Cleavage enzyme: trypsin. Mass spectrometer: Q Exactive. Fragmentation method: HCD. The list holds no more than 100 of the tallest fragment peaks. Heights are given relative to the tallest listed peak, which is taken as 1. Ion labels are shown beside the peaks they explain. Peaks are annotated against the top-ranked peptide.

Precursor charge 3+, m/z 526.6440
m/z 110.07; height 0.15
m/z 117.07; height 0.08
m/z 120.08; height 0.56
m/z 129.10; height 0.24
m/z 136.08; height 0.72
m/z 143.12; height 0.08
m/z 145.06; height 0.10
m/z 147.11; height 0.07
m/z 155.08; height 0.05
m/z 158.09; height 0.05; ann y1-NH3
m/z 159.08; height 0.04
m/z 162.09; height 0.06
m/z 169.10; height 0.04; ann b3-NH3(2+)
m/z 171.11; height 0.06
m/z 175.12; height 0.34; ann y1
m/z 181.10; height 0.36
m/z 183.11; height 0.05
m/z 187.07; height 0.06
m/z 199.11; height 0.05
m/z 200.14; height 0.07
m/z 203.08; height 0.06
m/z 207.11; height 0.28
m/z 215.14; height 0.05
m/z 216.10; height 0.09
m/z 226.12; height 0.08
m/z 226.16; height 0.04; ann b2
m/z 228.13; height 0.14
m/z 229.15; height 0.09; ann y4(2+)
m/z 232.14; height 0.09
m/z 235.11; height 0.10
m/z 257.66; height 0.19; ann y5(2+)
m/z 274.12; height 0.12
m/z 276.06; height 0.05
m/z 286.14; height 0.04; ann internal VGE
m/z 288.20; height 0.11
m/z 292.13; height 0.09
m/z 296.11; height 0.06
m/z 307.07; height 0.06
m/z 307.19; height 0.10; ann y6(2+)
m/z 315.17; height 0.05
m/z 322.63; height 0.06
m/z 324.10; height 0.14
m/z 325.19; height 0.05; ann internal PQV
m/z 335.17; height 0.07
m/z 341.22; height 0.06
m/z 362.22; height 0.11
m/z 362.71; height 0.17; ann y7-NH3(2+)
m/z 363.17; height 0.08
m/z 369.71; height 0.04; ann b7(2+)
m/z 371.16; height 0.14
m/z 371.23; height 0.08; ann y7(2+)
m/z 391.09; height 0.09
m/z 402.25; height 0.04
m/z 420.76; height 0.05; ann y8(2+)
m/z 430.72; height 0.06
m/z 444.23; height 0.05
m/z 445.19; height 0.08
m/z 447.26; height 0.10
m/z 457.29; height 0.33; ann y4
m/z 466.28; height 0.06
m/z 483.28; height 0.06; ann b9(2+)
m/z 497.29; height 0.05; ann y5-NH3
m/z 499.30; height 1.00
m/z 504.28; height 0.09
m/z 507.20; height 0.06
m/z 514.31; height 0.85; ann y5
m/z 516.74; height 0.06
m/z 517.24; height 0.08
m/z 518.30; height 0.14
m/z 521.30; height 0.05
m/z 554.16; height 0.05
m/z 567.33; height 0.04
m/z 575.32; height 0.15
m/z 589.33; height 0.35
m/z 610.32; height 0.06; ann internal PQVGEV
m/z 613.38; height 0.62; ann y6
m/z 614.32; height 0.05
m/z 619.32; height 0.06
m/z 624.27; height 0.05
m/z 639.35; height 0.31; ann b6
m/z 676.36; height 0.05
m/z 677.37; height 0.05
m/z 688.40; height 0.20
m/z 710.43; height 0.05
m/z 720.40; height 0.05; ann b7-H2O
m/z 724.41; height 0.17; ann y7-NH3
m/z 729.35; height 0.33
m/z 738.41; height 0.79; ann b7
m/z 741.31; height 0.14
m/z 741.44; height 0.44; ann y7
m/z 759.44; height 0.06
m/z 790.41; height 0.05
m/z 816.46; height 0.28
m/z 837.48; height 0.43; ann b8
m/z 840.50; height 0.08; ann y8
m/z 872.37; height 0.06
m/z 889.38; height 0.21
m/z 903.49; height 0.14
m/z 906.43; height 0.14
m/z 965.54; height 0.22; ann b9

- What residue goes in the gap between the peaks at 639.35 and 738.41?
  Gap: 99.06 | Match: valine (V) | Residue mass: 99.07

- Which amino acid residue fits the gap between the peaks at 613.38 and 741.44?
  The gap is 128.06, which matches glutamine (Q), residue mass 128.06.

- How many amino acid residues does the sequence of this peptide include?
  Residues: 15.

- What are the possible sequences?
  KPQVGEVVQVGPGKR, confident

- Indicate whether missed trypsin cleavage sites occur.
  No cut occurred after K14, so the count is 1.

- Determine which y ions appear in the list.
  y1, y4, y5, y6, y7 and y8.